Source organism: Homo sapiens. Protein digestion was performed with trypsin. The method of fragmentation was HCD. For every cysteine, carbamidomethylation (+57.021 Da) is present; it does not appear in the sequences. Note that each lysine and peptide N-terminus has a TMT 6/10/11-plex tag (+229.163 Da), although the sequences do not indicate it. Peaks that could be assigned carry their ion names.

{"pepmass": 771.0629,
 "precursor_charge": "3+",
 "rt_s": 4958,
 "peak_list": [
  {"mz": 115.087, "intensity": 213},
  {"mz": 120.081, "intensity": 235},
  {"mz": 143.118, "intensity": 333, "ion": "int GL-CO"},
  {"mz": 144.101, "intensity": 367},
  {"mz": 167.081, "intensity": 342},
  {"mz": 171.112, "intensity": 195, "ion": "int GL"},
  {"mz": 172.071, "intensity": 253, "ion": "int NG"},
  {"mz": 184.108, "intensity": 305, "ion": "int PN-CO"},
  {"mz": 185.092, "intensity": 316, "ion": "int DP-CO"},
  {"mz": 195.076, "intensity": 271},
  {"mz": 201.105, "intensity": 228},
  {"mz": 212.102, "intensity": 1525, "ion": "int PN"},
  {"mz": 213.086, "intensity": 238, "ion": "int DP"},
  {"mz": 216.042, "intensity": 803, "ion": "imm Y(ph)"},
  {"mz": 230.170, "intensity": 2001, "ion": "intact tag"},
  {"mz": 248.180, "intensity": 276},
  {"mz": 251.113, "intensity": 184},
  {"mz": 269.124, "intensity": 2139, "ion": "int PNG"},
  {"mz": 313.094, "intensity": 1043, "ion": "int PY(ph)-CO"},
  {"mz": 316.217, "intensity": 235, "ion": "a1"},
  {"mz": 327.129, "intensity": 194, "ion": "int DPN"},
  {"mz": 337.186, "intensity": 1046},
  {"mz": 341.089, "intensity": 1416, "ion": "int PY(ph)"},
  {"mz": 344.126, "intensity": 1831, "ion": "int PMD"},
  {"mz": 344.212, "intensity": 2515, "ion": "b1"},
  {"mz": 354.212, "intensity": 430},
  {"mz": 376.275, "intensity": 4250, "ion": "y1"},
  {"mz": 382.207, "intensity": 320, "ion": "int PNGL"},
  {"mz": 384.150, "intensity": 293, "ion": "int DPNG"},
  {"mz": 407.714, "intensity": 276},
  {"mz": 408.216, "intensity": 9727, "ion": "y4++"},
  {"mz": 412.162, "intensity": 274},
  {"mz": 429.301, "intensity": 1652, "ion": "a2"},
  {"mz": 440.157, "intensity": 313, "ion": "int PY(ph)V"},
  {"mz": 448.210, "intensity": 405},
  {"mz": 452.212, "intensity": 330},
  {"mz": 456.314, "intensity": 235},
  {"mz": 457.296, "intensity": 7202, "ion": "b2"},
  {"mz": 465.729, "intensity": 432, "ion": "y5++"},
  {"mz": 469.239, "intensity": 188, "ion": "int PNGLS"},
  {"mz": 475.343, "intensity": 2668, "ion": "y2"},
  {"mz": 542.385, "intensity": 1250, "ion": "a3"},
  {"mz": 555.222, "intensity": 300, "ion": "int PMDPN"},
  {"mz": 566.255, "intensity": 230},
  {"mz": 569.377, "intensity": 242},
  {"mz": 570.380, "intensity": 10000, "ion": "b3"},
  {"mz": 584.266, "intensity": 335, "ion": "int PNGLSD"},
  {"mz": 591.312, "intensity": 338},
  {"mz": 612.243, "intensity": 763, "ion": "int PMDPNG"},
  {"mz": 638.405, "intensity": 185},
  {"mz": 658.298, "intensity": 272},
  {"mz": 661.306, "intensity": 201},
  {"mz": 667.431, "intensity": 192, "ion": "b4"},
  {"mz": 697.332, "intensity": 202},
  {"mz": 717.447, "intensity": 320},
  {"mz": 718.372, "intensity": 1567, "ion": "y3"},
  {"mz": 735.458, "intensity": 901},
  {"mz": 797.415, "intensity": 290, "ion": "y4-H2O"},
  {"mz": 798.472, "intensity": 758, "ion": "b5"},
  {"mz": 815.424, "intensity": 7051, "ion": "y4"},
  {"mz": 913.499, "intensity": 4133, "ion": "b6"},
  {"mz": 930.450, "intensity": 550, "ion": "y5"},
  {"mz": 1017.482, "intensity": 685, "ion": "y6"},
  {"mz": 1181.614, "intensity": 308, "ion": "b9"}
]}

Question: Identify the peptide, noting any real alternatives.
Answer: {"NLIPMDPNGLSDPY(ph)VK": "99%"}

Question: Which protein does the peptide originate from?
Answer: Protein kinase C alpha type (PRKCA, P17252), residues 182 to 197; the same sequence is also encoded elsewhere (other genes: 1).

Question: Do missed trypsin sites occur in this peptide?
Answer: Count: 0.